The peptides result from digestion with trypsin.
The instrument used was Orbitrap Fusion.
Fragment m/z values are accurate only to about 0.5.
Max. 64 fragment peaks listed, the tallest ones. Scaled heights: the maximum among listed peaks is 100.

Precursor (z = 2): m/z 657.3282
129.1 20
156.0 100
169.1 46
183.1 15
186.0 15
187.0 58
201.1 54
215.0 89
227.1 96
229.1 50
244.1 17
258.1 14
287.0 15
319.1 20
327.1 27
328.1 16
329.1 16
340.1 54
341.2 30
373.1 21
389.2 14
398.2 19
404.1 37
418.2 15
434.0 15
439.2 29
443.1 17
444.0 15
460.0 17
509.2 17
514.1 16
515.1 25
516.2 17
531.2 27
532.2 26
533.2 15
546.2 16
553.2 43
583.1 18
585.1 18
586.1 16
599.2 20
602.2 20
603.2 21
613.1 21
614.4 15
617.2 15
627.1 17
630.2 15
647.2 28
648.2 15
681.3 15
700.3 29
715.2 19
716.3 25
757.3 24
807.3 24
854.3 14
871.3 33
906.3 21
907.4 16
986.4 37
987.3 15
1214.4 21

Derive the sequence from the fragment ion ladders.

Precursor neutral mass is 1312.642 Da (m/z 657.3282, charge state 2+).

The y ions, taken from the C-terminus, build up from water plus a proton (19.018):
y1 156.0: +137.0 = H
y2 227.1: +71.1 = A
y3 340.1: +113.0 = L/I
y4 439.2: +99.1 = V
y5 553.2: +114.0 = N
y6 700.3: +147.1 = F
y7 757.3: +57.0 = G
y8 871.3: +114.0 = N
y9 986.4: +115.1 = D
y11 1214.4: +228.0 = a gap that fits D + L/I, or E + V, or M + P, or N + N (order open)
The whole peptide (MH+) lies 99.2 above the last y ion, matching V

b series from the N-terminal end, starting value H+ (1.007):
b2 215.0: +214.0 = a gap that fits D + V, or L/I + T (order open)
b3 328.1: +113.1 = L/I
b4 443.1: +115.0 = D
b6 614.4: +171.3 = a gap that fits G + N (order open)

Joining the ladders at b 215.0 and y 1214.4: 114.7 = D

We match the spectrum to VDLDNGFNVLAH, calculated mass 1312.641 Da. Note that the steps do not separate L from I.

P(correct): 99%
Ion assignments: y_1 at 156.0; a_2 at 187.0; b_2 at 215.0; y_2 at 227.1; b_3 at 328.1; y_3 at 340.1; y_4 at 439.2; b_4 at 443.1; y_5 at 553.2; b_6 at 614.4; y_6 at 700.3; y_7 at 757.3; y_8-NH3 at 854.3; y_8 at 871.3; y_9 at 986.4; y_9 13C at 987.3; y_11 at 1214.4